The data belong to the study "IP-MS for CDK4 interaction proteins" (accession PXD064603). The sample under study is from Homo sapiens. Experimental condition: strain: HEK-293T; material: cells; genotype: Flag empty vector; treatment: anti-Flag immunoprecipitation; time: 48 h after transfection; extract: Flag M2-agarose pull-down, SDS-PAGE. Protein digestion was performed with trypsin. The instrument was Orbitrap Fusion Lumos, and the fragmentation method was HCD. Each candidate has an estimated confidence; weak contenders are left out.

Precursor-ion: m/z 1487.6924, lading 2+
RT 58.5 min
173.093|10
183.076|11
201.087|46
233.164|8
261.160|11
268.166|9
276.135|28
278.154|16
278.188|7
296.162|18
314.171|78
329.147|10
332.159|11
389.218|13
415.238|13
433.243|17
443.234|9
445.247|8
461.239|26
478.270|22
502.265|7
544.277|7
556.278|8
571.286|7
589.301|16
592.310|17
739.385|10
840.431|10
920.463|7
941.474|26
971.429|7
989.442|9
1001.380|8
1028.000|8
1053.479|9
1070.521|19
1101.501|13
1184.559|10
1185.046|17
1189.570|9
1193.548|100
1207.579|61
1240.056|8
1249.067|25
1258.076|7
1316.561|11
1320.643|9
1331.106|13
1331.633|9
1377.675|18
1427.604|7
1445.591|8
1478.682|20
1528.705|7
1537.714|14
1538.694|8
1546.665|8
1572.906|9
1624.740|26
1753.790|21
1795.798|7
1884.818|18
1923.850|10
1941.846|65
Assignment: EALFQPSFLGMESC[Carbamidomethyl]GIHETTFNSIMK
Chance of being right: 0.99
Lower-ranked matches: none
Modifications: carbamidomethylation on C14
Formula: C131H200N32O41S3
Theoretical neutral mass: 2973.3711 Da
Explained intensity: 85%
Bond coverage: 21 of 25
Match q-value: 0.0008
Measured neutral mass: 2973.370 Da
Peptide ends: one end was not made by the enzyme
Marked peaks:
m/z 173.093: a2
m/z 183.076: b2-H2O
m/z 201.087: b2
m/z 233.164: LF-CO internal
m/z 261.160: LF internal
m/z 276.135: FQ internal
m/z 278.154: y2
m/z 296.162: b3-H2O
m/z 314.171: b3
m/z 332.159: PSF internal
m/z 389.218: LFQ internal
m/z 433.243: a4
m/z 443.234: b4-H2O
m/z 445.247: PSFL internal
m/z 461.239: b4
m/z 478.270: y4
m/z 502.265: PSFLG internal
m/z 571.286: b5-H2O
m/z 589.301: b5
m/z 592.310: y5
m/z 739.385: y6
m/z 840.431: y7
m/z 920.463: b8
m/z 941.474: y8
m/z 971.429: y17++
m/z 1053.479: y9-NH3
m/z 1070.521: y9
m/z 1101.501: y19++
m/z 1184.559: y21-H2O++
m/z 1185.046: y21-NH3++
m/z 1189.570: y10-H2O
m/z 1193.548: y21++
m/z 1207.579: y10
m/z 1240.056: b22-H2O++
m/z 1249.067: b22++
m/z 1320.643: y11
m/z 1331.106: y23++
m/z 1377.675: y12
m/z 1478.682: p-H2O++
m/z 1537.714: y13
m/z 1624.740: y14
m/z 1753.790: y15
m/z 1884.818: y16
m/z 1923.850: y17-H2O
m/z 1941.846: y17